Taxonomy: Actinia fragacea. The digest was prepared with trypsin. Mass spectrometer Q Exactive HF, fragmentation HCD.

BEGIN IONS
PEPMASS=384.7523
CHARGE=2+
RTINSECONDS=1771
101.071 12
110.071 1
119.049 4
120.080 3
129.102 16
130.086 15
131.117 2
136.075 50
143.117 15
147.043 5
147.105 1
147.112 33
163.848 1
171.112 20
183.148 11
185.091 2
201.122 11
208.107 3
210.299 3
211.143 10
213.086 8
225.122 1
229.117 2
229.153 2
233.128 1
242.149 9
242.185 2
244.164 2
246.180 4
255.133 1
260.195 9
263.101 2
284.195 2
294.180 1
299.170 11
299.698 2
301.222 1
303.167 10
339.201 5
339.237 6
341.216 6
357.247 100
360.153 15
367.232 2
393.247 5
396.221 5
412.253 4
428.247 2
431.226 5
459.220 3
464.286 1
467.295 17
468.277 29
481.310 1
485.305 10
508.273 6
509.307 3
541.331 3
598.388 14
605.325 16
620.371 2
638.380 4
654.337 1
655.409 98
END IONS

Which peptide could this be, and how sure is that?
LGIQPLK
Assignment confidence: 0.99

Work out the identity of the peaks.
147.112 [y1+ +K] | 260.195 [y2+ +L] | 357.247 [y3+ +P] | 485.305 [y4+ +Q] | 598.388 [y5+ +I] | 299.698 [y5++] | 655.409 [y6+ +G] | 171.112 [b2+ +LG] | 284.195 [b3+ +I] | 412.253 [b4+ +Q] | 509.307 [b5+ +P] | 129.102 [y1-H2O+] | 130.086 [y1-NH3+] | 242.185 [y2-H2O+] | 339.237 [y3-H2O+] | 467.295 [y4-H2O+] | 468.277 [y4-NH3+] | 638.380 [y6-NH3+] | 143.117 [a2+] | 481.310 [a5+] | 183.148 [int. PL-CO] | 211.143 [int. PL] | 242.149 [int. IQ] | 299.170 [int. GIQ] | 339.201 [int. IQP] | 396.221 [int. GIQP] | 101.071 [Q immonium]